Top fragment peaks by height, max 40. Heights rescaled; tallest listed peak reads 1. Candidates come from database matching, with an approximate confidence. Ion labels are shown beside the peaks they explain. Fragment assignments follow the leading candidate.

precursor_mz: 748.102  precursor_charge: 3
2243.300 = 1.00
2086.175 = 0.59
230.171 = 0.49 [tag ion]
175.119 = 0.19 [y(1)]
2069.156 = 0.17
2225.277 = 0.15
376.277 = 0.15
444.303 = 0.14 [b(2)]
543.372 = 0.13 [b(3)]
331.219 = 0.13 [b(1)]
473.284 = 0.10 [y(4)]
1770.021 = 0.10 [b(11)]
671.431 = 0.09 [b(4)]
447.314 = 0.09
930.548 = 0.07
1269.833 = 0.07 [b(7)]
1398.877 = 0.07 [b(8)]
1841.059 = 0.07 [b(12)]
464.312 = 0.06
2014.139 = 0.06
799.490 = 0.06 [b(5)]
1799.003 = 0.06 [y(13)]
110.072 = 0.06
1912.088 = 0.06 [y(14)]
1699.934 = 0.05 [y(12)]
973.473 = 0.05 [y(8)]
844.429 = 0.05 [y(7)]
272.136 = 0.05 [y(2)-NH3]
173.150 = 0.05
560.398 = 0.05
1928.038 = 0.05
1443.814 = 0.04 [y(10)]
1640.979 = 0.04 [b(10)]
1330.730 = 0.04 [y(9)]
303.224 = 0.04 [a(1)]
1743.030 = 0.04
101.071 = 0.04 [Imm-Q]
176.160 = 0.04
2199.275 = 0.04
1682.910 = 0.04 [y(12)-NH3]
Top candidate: (tmt)-TLVQQLK(tmt)EQNEALNR, 0.99
PTMs: a TMT 6/10/11-plex tag on the N-terminus and a TMT 6/10/11-plex tag on K7
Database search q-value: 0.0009
Protein match: FYVE and coiled-coil domain-containing protein 1 (FYCO1, Q9BQS8)
Measured neutral mass: 2241.284 Da
Order not fixed by the main ion series: Q9-N10, L13-N14

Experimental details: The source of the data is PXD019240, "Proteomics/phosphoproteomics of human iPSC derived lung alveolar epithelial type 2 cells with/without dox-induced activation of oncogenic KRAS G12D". Derived from Homo sapiens. Digest: trypsin. The peptides were measured on Q Exactive HF-X. Note that fragments of known charge are reported as if singly charged.